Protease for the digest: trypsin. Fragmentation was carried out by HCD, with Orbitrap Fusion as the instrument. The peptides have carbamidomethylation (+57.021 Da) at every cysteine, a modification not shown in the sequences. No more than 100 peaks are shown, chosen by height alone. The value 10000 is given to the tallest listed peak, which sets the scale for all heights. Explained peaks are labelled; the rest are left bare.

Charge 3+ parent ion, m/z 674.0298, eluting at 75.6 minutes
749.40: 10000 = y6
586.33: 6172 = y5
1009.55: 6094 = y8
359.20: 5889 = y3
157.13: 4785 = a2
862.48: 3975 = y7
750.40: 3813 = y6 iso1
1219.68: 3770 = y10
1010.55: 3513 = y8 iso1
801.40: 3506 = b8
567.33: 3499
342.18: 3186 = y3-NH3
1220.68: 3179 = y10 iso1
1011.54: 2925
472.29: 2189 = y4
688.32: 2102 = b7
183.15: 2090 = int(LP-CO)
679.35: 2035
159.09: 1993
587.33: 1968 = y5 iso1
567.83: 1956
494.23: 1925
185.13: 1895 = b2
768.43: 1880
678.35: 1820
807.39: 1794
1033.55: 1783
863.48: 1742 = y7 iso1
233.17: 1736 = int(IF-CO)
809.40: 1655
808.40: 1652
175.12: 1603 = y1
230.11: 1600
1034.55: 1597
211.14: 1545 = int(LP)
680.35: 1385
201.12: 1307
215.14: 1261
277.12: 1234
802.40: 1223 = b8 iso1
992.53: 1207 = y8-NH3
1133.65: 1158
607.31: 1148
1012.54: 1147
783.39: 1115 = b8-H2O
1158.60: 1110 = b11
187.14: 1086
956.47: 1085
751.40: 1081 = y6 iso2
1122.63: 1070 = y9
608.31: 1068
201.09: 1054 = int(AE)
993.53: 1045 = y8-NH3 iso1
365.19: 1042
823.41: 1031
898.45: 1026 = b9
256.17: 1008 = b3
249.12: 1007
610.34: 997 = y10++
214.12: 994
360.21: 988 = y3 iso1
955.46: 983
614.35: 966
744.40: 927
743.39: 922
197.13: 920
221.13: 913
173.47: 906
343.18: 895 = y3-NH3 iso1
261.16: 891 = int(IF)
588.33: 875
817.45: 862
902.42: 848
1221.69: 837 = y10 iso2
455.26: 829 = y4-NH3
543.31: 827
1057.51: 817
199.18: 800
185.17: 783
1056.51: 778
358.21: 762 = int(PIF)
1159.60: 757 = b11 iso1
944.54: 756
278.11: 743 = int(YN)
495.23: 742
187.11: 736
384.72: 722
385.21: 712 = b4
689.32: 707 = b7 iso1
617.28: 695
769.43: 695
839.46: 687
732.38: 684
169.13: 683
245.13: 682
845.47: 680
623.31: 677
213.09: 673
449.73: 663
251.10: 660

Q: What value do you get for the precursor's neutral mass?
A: 2019.068 Da, calculated as (m/z − 1.00728) × 3.

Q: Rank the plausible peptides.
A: AIAESTDLPIFLYNIPSR [99%]